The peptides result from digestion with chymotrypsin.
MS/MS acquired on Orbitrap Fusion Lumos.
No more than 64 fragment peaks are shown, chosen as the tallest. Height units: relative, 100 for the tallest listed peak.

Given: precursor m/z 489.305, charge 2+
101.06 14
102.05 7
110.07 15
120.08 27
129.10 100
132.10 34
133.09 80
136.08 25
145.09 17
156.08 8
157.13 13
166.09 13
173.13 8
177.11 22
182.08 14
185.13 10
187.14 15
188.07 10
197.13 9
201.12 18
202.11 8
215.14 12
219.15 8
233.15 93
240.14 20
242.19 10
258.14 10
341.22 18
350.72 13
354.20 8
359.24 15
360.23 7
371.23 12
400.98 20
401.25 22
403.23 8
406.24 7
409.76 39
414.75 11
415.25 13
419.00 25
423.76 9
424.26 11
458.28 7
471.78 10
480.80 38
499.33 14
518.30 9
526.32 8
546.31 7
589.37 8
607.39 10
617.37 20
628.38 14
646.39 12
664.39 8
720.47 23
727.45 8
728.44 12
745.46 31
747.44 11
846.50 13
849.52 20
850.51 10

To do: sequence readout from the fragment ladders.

Precursor (2+) at m/z 489.305: neutral mass 976.595 Da.

y ladder from the C-terminus, baseline water + proton = 19.018:
y1 132.10: +113.08 = L/I
y2 233.15: +101.05 = T
y? 607.39: +374.24 = a stretch of undetermined residues
y? 720.47: +113.08 = L/I
y? 849.52: +129.05 = E
Going from the last y ion to the whole peptide (MH+): 128.08 = K

b series, reading in from the N-terminus, initial value a proton (1.007):
b2 258.14: +257.13 = a mass that would fit A + W, or E + K, or R + T
b3 371.23: +113.09 = L/I
b4 499.33: +128.10 = K
b5 646.39: +147.06 = F
b6 745.46: +99.07 = V
b7 846.50: +101.04 = T
Spacing between the final b ion and MH+ minus water: 113.09 = L/I

The peptide KELKFVTL is the match, with a theoretical mass of 976.596 Da. The masses do not tell L from I, so that choice is not read from the ladders.

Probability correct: 0.99
Peaks accounted for:
  132.10 y_1
  233.15 y_2
  607.39 y_5
  720.47 y_6
  849.52 y_7
  258.14 b_2
  371.23 b_3
  499.33 b_4
  646.39 b_5
  745.46 b_6
  846.50 b_7
  423.76 b_7++
  215.14 y_2-H2O
  589.37 y_5-H2O
  240.14 b_2-H2O
  354.20 b_3-NH3
  628.38 b_5-H2O
  727.45 b_6-H2O
  728.44 b_6-NH3
  414.75 b_7-H2O++
  415.25 b_7-NH3++
  518.30 int ELKF
  102.05 imm E
  120.08 imm F